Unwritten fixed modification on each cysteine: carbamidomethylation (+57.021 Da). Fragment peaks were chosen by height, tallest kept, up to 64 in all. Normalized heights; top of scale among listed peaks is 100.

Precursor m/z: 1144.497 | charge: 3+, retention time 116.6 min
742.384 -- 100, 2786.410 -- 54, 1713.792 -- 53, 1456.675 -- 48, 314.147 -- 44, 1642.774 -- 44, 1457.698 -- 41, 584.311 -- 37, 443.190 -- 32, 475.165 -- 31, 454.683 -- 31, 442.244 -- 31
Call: NAQEACAGDPTSGECVAAWDEVEELSAAASHAK
Est. probability: 0.90
PTMs: only the fixed ones; Formula: C140H215N41O56S2; Calculated monoisotopic mass: 3430.4678 Da; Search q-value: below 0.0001; Measured neutral mass: 3430.469 Da; Order not fixed by the main ion series: N1-Q3, A5-A17, D20-L25, S26-A27, S30-K33
Annotated peaks:
| m/z | ion |
|---|---|
| 442.244 | y4+ |
| 584.311 | y6+ |
| 742.384 | y8+ |
| 1456.675 | y14+ |
| 1642.774 | y15+ |
| 1713.792 | y16+ |
| 314.147 | b3+ |
| 443.190 | b4+ |

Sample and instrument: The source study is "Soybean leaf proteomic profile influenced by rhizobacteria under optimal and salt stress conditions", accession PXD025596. Sample species: Glycine max. Sample details: material: leaf; setting: growth chamber, vermiculite; time: 28 days after planting. Protease for the digest: trypsin. Spectrometer: Q Exactive HF.